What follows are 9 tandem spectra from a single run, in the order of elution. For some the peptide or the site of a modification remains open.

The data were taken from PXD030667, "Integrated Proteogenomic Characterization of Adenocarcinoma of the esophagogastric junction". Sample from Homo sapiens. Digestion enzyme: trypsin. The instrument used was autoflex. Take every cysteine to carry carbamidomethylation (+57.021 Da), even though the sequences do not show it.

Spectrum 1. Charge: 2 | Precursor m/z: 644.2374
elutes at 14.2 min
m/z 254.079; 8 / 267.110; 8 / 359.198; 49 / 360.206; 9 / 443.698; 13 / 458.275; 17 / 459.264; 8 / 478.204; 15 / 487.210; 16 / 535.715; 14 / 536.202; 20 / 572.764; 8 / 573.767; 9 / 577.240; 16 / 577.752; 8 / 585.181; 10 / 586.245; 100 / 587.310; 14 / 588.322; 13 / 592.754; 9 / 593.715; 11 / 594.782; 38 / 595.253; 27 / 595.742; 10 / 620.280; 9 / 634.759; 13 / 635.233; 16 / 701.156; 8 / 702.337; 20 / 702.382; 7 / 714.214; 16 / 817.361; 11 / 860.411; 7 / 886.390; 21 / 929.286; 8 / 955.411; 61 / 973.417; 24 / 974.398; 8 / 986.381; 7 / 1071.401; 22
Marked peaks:
359.198 → y3
458.275 → y4
587.310 → y5
702.337 → y6
817.361 → y7
1071.401 → y9
536.202 → y9 2+
593.715 → y10 2+
701.156 → b6
929.286 → b8
886.390 → y8-H3PO4
443.698 → y8-H3PO4 2+
973.417 → y9-H3PO4
487.210 → y9-H3PO4 2+
595.253 → parent-H3PO4 2+
635.233 → parent-H2O 2+
Suggested sequence: TDSS(ph)DDEVSPR - strong
Calculated monoisotopic mass: 1286.4664 Da; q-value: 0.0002; From protein: S-adenosylhomocysteine hydrolase-like protein 1 (AHCYL1, O43865); Protein positions: 82-92; Neutral mass: 1286.460 Da; Specificity: one end was not made by the enzyme; Residues the ladder does not order: S3-S4, S9-R11

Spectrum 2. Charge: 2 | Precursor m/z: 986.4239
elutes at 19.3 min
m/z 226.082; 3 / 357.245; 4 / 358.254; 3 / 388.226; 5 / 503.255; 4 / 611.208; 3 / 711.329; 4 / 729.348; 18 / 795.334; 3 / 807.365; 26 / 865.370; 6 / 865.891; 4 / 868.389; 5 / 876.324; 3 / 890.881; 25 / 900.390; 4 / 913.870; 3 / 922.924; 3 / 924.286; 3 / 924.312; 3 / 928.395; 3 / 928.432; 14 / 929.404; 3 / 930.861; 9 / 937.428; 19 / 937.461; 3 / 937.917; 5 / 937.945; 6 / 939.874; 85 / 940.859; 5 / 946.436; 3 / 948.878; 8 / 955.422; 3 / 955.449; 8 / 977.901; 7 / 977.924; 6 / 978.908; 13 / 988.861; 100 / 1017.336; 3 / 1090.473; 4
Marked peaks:
357.245 → y3
1090.473 → y10
807.365 → y15 2+
929.404 → y17 2+
226.082 → b2-H2O
937.428 → parent-H3PO4 2+
977.924 → parent-NH3 2+
Suggested sequence: NEDPNPNTHSSGPST(ph)PLK - very weak; NEDPNPNTHS(ph)SGPSTPLK - very weak; NEDPNPNTHSSGPS(ph)TPLK - very weak; NEDPNPNTHSS(ph)GPSTPLK - very weak
Neutral mass: 1970.833 Da

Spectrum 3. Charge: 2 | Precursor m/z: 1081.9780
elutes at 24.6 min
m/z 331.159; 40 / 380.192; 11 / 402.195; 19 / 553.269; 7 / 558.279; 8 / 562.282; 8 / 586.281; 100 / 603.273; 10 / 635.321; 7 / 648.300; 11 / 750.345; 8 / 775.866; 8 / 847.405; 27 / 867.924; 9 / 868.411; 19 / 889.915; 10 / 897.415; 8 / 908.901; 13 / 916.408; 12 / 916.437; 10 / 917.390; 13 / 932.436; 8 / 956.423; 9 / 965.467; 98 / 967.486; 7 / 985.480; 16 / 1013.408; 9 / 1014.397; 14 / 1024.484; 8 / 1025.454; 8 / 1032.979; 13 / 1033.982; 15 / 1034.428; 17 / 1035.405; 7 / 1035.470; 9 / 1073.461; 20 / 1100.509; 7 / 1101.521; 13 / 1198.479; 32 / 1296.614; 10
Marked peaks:
331.159 → y3
402.195 → y4
586.281 → y6
868.411 → y9
965.467 → y10
1013.408 → b9
1198.479 → b11
750.345 → y15-NH3 2+
897.415 → y18-H2O 2+
1100.509 → b11-H3PO4
916.437 → b19-H3PO4 2+
956.423 → b19-H2O 2+
1032.979 → parent-H3PO4 2+
1073.461 → parent-NH3 2+
380.192 → GQPP internal
Suggested sequence: SPS(ph)PPTQHTGQPPGQPSAPSQ - weak; S(ph)PSPPTQHTGQPPGQPSAPSQ - very weak; SPSPPTQHT(ph)GQPPGQPSAPSQ - very weak; SPSPPT(ph)QHTGQPPGQPSAPSQ - very weak
From protein: Rho GTPase-activating protein 17 (ARHGAP17, Q68EM7); Protein positions: 674-694; Neutral mass: 2161.941 Da

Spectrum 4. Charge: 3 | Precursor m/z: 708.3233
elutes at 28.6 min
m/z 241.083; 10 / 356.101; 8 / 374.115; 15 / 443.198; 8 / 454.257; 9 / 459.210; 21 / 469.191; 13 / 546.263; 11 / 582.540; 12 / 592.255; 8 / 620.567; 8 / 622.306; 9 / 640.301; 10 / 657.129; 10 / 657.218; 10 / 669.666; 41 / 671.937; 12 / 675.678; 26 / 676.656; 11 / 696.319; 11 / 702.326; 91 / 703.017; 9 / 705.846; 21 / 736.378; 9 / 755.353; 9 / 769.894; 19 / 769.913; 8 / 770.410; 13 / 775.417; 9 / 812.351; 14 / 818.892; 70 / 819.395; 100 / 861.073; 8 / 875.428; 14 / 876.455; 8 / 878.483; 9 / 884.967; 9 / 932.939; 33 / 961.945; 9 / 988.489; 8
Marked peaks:
592.255 → y10 2+
705.846 → y12 2+
818.892 → y14 2+
875.428 → y15 2+
932.939 → y16 2+
374.115 → b3
812.351 → b7
988.489 → y9-H3PO4
769.913 → y14-H3PO4 2+
241.083 → b2-H2O
356.101 → b3-H2O
469.191 → b4-H2O
675.678 → parent-H3PO4 3+
702.326 → parent-H2O 3+
770.410 → y14-H3PO4 2+ isotope
819.395 → y14 2+ isotope
Suggested sequence: EEDLPEVKPKSEEEGS(ph)LK - weak; EEDLPEVKPKS(ph)EEEGSLK - weak
From protein: Carbonic anhydrase 9 (CA9, Q16790); Protein positions: 92-109; Neutral mass: 2121.948 Da

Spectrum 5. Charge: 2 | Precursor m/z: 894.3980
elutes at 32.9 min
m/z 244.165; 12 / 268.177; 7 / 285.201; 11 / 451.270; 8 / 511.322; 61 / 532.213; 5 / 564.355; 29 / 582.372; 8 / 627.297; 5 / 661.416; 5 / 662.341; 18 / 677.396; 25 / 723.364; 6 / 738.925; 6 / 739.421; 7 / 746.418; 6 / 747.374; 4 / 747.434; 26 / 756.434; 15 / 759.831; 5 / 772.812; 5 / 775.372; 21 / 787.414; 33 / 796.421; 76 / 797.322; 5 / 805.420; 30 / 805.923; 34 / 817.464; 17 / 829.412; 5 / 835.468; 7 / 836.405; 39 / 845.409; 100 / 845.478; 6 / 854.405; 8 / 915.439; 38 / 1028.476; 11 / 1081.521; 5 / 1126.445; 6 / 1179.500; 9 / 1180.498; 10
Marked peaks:
244.165 → y2
511.322 → y5
775.372 → y7
1126.445 → y10
285.201 → b2
662.341 → b5
772.812 → b13 2+
677.396 → y7-H3PO4
1028.476 → y10-H3PO4
268.177 → b2-NH3
451.270 → b4-H3PO4
564.355 → b5-H3PO4
661.416 → b6-H3PO4
915.439 → b8-H3PO4
1179.500 → b10-H3PO4
845.409 → parent-H3PO4 2+
532.213 → PS(ph)PGL internal
1180.498 → b10-H3PO4 isotope
Suggested sequence: KRPS(ph)LPSS(ph)PS(ph)PGLPK - strong; KRPS(ph)LPS(ph)SPS(ph)PGLPK - very weak
Calculated monoisotopic mass: 1786.7821 Da; From protein: Transforming growth factor beta-1-induced transcript 1 protein (TGFB1I1, O43294); Protein positions: 134-148; Neutral mass: 1786.781 Da; Residues the ladder does not order: K1-R2, P3-L5, P6-S8, P9-S10, P11-L13, P14-K15

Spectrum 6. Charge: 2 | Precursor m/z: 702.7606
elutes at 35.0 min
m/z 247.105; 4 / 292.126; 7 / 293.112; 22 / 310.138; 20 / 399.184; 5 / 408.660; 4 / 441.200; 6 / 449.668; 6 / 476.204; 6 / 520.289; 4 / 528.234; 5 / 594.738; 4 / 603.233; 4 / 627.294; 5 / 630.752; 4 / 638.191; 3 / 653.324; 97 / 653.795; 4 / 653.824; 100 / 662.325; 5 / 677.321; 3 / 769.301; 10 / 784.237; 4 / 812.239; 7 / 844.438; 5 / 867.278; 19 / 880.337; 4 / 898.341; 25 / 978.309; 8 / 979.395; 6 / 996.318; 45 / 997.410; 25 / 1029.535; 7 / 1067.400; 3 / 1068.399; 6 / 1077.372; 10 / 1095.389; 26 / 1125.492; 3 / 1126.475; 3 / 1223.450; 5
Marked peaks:
310.138 → y2
399.184 → b4
528.234 → b5
867.278 → b8
996.318 → b9
1095.389 → b10
1223.450 → b11
293.112 → y2-NH3
769.301 → b8-H3PO4
898.341 → b9-H3PO4
978.309 → b9-H2O
997.410 → b10-H3PO4
1077.372 → b10-H2O
1067.400 → a10
441.200 → PVDE internal
Suggested sequence: SPVDES(ph)GDEVQY - strong
Calculated monoisotopic mass: 1403.5130 Da; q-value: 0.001; From protein: Palladin (PALLD, Q8WX93); Protein positions: 979-990; Neutral mass: 1403.507 Da; Specificity: one end was not made by the enzyme; Residues the ladder does not order: S1-D4, S6-D8

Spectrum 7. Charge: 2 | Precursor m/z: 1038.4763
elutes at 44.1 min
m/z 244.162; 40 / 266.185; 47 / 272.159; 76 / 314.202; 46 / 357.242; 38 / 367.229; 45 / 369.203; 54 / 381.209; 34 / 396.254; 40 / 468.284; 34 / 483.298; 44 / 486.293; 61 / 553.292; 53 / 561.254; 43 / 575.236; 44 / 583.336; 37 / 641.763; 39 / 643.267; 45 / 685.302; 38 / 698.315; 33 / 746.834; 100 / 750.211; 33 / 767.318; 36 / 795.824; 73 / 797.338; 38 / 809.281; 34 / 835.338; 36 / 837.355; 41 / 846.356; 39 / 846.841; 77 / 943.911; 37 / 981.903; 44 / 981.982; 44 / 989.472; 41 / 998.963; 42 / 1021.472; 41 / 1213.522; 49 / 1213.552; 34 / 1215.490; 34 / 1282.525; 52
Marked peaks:
381.209 → y3
1213.522 → y11
795.824 → y14 2+
846.356 → y15 2+
272.159 → b3
486.293 → b5
583.336 → b6
1282.525 → y12-H3PO4
641.763 → y12-H3PO4 2+
698.315 → y13-H3PO4 2+
746.834 → y14-H3PO4 2+
837.355 → y15-H2O 2+
943.911 → y17-NH3 2+
367.229 → b4-H2O
468.284 → b5-H2O
244.162 → a3
989.472 → parent-H3PO4 2+
Suggested sequence: TAVLTPLS(ph)PSASENCSAYK - moderate
Neutral mass: 2074.938 Da

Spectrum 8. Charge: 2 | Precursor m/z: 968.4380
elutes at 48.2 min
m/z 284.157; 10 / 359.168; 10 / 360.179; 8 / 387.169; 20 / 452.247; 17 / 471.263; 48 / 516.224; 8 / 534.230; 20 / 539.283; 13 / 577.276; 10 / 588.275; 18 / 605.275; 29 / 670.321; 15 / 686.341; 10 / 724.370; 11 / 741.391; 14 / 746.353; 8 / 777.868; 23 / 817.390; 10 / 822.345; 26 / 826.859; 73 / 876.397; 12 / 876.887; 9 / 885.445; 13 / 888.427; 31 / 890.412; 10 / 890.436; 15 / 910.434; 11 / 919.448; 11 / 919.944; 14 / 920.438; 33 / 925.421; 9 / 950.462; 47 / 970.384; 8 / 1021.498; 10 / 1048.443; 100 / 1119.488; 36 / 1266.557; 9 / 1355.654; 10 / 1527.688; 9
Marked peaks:
471.263 → y5
822.345 → y8
1048.443 → y10
1119.488 → y11
1266.557 → y12
826.859 → y16 2+
876.397 → y17 2+
284.157 → b3
452.247 → b5
539.283 → b6
670.321 → b7
817.390 → b8
888.427 → b9
724.370 → y8-H3PO4
950.462 → y10-H3PO4
516.224 → y10-NH3 2+
1021.498 → y11-H3PO4
777.868 → y16-H3PO4 2+
919.448 → parent-H3PO4 2+
387.169 → PASM internal
605.275 → PASMFA internal
919.944 → parent-H3PO4 2+ isotope
Suggested sequence: SPVPASMFAPEPSS(ph)PGAAR - moderate; SPVPASMFAPEPS(ph)SPGAAR - very weak
From protein: GTP-binding protein 1 (GTPBP1, O00178); Protein positions: 12-30; Neutral mass: 1934.861 Da

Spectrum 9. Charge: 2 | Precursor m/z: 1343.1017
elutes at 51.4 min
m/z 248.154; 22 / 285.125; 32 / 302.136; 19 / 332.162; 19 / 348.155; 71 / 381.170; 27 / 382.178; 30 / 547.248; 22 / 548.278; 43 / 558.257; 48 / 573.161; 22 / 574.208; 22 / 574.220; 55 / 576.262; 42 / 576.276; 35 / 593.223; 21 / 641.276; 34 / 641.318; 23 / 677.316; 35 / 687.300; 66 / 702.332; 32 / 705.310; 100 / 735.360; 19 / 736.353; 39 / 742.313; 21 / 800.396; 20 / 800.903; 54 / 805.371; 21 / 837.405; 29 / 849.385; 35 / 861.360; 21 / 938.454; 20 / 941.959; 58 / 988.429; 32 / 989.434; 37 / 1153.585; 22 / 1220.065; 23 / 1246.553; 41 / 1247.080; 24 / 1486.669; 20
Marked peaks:
548.278 → y4
736.353 → y6
837.405 → y7
938.454 → y8
849.385 → y15 2+
348.155 → b3
576.276 → b5
705.310 → b6
988.429 → b9
800.396 → y15-H3PO4 2+
941.959 → y18-H3PO4 2+
558.257 → b5-H2O
687.300 → b6-H2O
677.316 → a6
989.434 → b9 isotope
Suggested sequence: M(ox)SILDEPGEPPSPSLT(ph)TTSTSQWK - very weak; M(ox)SILDEPGEPPSPS(ph)LTTTSTSQWK - very weak; M(ox)SILDEPGEPPS(ph)PSLTTTSTSQWK - very weak
From protein: TRIO and F-actin-binding protein (TRIOBP, Q9H2D6); Protein positions: 1785-1808; Neutral mass: 2684.189 Da